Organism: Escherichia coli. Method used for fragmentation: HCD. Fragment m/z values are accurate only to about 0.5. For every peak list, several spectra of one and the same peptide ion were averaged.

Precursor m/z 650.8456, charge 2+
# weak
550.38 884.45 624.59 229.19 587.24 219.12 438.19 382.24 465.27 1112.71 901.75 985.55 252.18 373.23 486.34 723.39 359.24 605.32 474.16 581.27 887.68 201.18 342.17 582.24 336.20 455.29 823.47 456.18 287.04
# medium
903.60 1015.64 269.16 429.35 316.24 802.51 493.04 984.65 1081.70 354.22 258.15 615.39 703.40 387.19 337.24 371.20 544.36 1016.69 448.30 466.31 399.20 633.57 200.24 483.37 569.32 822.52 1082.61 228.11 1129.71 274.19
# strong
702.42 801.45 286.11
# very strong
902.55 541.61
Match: GNNLTVSADL(+6)YK, confident
PTMs: a heavy SILAC label on L10 | Explained intensity: 58% | Bond coverage: 8 of 11 | Source protein: Protein YdgH (ydgH, P76177) | Species: Escherichia coli | Order not fixed by the main ion series: G1-N2, L10-K12
Fragment annotation:
m/z 258.15: a3
m/z 269.16: b3-NH3
m/z 286.11: b3
m/z 371.20: a4
m/z 382.24: b4-NH3
m/z 399.20: b4
m/z 429.35: y3
m/z 483.37: b5-NH3
m/z 544.36: y4
m/z 581.27: b6-H2O
m/z 615.39: y5
m/z 702.42: y6
m/z 703.40: y6 M+1
m/z 801.45: y7
m/z 802.51: y7 M+1
m/z 884.45: y8-H2O
m/z 902.55: y8
m/z 903.60: y8 M+1
m/z 1015.64: y9
m/z 1016.69: y9 M+1
m/z 1112.71: y10-NH3
m/z 1129.71: y10